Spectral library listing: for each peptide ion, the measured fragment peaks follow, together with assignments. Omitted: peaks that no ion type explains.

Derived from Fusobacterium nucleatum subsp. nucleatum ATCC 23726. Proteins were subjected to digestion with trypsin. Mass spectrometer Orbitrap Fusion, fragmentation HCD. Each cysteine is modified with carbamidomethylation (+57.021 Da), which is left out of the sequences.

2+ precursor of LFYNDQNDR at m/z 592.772
(120.081, 0.738) [F immonium]
(136.076, 0.620) [Y immonium]
(158.093, 0.067) [y_1-NH3]
(175.119, 0.602) [y_1]
(233.166, 0.776) [a_2]
(261.160, 0.304) [b_2]
(404.192, 0.072) [y_3]
(647.281, 0.244) [y_5]
(744.299, 0.141) [y_6-NH3]
(761.322, 0.526) [y_6]
(907.357, 0.134) [y_7-NH3]
(924.387, 1.000) [y_7]
(1054.438, 0.091) [y_8-NH3]
(1071.456, 0.203) [y_8]
Match confidence: high, 99%